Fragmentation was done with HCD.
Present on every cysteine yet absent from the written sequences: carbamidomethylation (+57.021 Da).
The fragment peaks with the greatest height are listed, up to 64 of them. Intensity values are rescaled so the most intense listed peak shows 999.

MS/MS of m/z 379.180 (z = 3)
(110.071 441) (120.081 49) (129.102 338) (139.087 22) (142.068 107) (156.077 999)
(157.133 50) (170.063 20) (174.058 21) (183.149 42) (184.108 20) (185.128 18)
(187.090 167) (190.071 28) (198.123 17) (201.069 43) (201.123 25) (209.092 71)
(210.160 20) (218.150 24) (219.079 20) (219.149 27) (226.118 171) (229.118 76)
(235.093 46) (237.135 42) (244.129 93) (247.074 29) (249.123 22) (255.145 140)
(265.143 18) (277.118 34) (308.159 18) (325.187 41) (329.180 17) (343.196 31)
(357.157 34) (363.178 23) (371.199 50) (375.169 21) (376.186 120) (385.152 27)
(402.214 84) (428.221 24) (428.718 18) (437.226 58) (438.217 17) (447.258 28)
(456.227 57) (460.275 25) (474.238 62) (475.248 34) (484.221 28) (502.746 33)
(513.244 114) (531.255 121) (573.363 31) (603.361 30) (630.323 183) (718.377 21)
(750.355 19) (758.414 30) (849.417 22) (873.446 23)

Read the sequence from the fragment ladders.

The precursor m/z of 379.180 at charge 3+ translates to a neutral mass of 1134.518 Da.

The y ions, taken from the C-terminus, build up from water plus a proton (19.018):
y1 156.077: +137.059 = H
y2 255.145: +99.068 = V
y3 402.214: +147.069 = F
y4 531.255: +129.041 = E
y5 630.323: +99.068 = V
y6 758.414: +128.091 = K
y7 873.446: +115.032 = D
What is left from the last y ion to MH+: 262.08 = possibly D + F, or D + M(+15.99), or M + M (order not shown)

These singly charged ions give only part of the sequence: [262.08 Da]DKVEFVH.

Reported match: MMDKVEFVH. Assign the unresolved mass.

MM weighs 262.081, for the gap of 262.08.
Calculated mass 1134.520 Da; observed 1134.518 Da.

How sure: confident, 99%
Labelled peaks: 110.07 (immonium H), 120.08 (immonium F), 156.08 (y1), 201.12 (internal VE-CO), 219.08 (internal MD-CO), 229.12 (internal VE), 235.09 (a2), 237.14 (y2-H2O), 244.13 (internal DK), 247.07 (internal MD), 249.12 (internal EF-CO), 255.15 (y2), 277.12 (internal EF), 343.20 (internal DKV), 371.20 (y6-NH3++), 375.17 (internal MDK), 376.19 (internal VEF), 402.21 (y3), 428.22 (y7-H2O++), 428.72 (y7-NH3++), 437.23 (y7++), 474.24 (internal MDKV), 502.75 (y8++), 513.24 (y4-H2O), 531.26 (y4), 630.32 (y5), 758.41 (y6), 873.45 (y7)